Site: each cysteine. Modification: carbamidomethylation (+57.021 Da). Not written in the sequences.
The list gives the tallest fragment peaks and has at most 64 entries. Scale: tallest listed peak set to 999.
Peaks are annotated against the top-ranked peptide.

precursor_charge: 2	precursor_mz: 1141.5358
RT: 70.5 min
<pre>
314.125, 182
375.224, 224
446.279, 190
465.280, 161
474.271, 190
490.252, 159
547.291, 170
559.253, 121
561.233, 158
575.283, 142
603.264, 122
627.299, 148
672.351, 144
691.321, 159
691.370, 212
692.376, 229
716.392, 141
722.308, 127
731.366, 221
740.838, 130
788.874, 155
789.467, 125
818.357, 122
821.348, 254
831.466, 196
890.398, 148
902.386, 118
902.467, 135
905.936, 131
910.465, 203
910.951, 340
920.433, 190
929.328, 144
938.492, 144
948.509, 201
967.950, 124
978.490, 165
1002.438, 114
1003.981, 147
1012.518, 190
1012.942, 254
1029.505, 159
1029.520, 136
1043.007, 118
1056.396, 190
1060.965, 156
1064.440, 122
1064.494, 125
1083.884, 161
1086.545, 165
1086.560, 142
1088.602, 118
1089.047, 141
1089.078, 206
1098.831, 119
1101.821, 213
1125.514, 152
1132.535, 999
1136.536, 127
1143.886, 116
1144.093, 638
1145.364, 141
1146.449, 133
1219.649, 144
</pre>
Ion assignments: 375.224 -> y3 +DLK, 490.252 -> y4 +D, 731.366 -> y13++, 788.874 -> y14++ +D, 910.951 -> y16++ +LM, 967.950 -> y17++ +N, 575.283 -> b5, 821.348 -> b7 +MD, 1064.440 -> b9 +QD, 672.351 -> y6-H2O, 547.291 -> a5, 1132.535 -> precursor-H2O++
Candidate: EAFNLMDQDRDGTVSLDDLK [high]
Matched intensity: 26%
Bonds covered: 8 of 19
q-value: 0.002

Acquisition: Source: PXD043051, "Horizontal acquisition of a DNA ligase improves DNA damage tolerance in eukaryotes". Species sampled: Adineta vaga. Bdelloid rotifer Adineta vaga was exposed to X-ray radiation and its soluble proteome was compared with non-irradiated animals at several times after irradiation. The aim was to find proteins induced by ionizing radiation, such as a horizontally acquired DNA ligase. The sample: material: whole animal soluble protein extract. Enzyme: trypsin. Mass spectrometer: timsTOF Pro.